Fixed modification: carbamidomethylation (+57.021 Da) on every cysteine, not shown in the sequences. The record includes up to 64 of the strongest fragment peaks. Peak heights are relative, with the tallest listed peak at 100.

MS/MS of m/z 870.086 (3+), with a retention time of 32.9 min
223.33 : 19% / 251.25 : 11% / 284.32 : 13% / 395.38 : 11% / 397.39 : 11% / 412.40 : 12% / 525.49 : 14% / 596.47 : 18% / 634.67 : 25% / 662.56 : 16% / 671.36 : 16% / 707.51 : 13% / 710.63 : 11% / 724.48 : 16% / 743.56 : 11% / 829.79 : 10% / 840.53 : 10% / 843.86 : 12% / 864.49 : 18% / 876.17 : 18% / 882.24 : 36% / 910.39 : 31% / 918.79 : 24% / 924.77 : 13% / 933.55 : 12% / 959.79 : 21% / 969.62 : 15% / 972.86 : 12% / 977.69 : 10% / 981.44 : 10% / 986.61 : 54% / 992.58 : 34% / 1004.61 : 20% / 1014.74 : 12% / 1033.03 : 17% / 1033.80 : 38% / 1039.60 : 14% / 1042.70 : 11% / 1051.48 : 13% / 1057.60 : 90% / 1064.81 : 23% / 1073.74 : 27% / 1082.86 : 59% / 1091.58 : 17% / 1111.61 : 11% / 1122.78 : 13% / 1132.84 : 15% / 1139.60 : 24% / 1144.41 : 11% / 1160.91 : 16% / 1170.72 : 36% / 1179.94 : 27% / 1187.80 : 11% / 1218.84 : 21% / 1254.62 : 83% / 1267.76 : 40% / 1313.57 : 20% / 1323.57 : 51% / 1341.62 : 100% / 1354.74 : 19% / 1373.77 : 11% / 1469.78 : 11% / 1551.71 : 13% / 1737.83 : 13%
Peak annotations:
mz,ion
284.32,y2
412.40,y3
525.49,y4
596.47,y5
724.48,y6
986.61,y8
1057.60,y9
1170.72,y10
1267.76,y11
634.67,y11++
1354.74,y12
1469.78,y13
1144.41,y19++
1179.94,y20++
251.25,b2
864.49,b7
992.58,b8
1139.60,b9
1254.62,b10
1341.62,b11
671.36,b11++
1551.71,b13
1737.83,b15
1042.70,b18++
707.51,y6-NH3
969.62,y8-NH3
1039.60,y9-H2O
662.56,b11-H2O++
1033.80,b18-H2O++
1111.61,a9
Putative IDs:
* SYAQEREQFDSPIADFQAIQHK (99%)
PTMs: none
Formula: C115H170N32O38
Share of listed intensity explained: 57%
Observed mass: 2607.236 Da
Stretches of unproven order: S1-Y2, Q4-E7, H21-K22

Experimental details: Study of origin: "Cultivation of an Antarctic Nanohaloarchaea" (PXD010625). Sample conditions: run type: fraction series; organism: Candidatus Nanohaloarchaeum antarcticus with Halorubrum lacusprofundi (enrichment co-culture); material: cells (whole cell protein extract); extract: SDS-PAGE gel slice, in-gel trypsin digest; fraction: gel slice below 52 kDa. The digestion used trypsin. Measurements were performed with Orbitrap Fusion Lumos as the instrument. Fragments were measured at unit resolution, so match them within 0.5 m/z.